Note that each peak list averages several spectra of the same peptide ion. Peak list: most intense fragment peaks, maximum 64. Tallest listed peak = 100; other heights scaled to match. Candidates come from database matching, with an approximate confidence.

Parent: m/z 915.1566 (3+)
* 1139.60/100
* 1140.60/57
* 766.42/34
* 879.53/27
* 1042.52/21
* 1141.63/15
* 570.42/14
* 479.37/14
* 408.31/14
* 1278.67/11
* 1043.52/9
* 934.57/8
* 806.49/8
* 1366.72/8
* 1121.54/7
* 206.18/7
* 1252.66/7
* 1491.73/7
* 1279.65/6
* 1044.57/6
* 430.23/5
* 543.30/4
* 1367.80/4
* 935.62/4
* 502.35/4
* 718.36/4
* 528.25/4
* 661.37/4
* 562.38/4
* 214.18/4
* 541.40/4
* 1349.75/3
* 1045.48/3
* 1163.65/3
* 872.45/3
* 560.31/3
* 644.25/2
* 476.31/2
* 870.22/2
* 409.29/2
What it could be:
  AKIEL(+6.02)SSAQQTDVNL(+6.02)PYITADATGPK (90%)
Modified residues: a heavy SILAC label on L5 and a heavy SILAC label on L15
Calculated monoisotopic mass: 2742.4478 Da
Intensity explained: 20%
Backbone bonds with an ion: 6 of 25
Organism: Escherichia coli
Order taken from the database: A1-A8, Q10-T11, L15-K26
Ion assignments: y12 1252.66, y13 1366.72, b8 806.49, b9 934.57, b11 1163.65, b12 1278.67, b14 1491.73, y6-H2O 570.42, b5-H2O 543.30, b7-NH3 718.36, b9 iso1 935.62, b12 iso1 1279.65, y13 iso1 1367.80

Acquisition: Sample from Escherichia coli. Fragmentation type: HCD. Fragment tolerance: 0.5 m/z.